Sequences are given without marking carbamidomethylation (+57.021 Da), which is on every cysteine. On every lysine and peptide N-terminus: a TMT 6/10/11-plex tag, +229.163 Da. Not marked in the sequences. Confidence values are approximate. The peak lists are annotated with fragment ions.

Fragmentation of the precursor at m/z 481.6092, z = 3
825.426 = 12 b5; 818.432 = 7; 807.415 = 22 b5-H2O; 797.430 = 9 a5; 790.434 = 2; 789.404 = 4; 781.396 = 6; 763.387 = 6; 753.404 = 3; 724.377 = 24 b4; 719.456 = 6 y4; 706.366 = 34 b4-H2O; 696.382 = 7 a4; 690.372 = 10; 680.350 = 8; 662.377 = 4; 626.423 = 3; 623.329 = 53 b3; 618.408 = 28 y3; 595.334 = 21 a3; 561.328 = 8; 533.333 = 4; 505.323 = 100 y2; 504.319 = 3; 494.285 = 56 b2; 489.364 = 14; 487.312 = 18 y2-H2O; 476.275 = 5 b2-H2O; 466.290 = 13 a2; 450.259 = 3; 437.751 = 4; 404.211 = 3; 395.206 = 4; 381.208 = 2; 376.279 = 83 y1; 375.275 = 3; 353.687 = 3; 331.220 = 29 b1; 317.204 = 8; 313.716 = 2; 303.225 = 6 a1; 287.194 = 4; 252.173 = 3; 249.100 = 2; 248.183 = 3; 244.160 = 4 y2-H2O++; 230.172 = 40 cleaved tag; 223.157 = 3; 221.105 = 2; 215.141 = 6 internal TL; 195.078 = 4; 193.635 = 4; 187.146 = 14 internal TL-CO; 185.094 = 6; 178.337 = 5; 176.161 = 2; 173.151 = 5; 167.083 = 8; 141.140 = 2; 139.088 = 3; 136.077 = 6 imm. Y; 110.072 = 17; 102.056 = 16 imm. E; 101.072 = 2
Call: TYETTLEK - 99%
Theoretical neutral mass: 1441.8070 Da; Bond coverage: 7 of 7; From protein: Albumin (ALB, P02768); Neutral mass: 1441.806 Da; Stretches of unproven order: none
Probable second peptide in the scan: SPFEQHIK, charge 3, m/z 481.95; its peaks: 489.364 = y2; 561.328 = b3; 626.423 = y3; 690.372 = b4; 818.432 = b5

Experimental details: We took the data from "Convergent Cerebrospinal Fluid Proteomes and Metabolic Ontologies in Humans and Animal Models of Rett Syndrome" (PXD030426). The study covers Homo sapiens and Rattus norvegicus. Proteins were cut into peptides with trypsin. The instrument in this experiment was Orbitrap Fusion Lumos; ions were fragmented by HCD.